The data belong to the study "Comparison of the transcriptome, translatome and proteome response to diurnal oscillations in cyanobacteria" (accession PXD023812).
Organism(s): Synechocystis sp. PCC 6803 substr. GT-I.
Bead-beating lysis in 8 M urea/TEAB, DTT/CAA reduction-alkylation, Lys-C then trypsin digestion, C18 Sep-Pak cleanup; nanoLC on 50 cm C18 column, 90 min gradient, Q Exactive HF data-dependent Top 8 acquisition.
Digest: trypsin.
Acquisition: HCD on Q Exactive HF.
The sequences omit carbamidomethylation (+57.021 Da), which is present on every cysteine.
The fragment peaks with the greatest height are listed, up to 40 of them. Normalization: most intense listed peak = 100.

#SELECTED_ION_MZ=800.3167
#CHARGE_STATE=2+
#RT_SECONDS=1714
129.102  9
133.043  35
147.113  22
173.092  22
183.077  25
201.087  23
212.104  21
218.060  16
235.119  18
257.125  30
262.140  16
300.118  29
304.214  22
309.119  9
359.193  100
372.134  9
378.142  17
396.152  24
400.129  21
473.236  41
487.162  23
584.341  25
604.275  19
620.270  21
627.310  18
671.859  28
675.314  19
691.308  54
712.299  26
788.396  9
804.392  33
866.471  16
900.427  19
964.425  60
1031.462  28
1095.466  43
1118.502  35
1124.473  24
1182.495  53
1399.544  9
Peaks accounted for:
y1+ +K: 147.113
y2+ +D: 262.140
y3+ +P: 359.193
y4+ +N: 473.236
y5+ +M[+15.9949]: 620.270
y6+ +A: 691.308
y7+ +L: 804.392
y8+ +C: 964.425
y9+ +M: 1095.466
y10+ +S: 1182.495
y12+ +GC: 1399.544
b2+ +EA: 201.087
y1-H2O+: 129.102
y6-CH4SO+: 627.310
y8-CH4SO+: 900.427
y9-CH4SO+: 1031.462
y10-CH4SO+: 1118.502
b2-H2O+: 183.077
b4-H2O+: 400.129
b5-H2O+: 487.162
a2+: 173.092
int(NP): 212.104
int(GC): 218.060
C(cam) immonium: 133.043
Peptide: EAGCSMCLAM[+15.9949]NPDK (99%)
Modified residues: oxidation on M10; Monoisotopic mass: 1598.6197 Da; Precursor mass error: -0.5 ppm; Share of listed intensity explained: 70%; Bonds covered: 11 of 13; Measured neutral mass: 1598.619 Da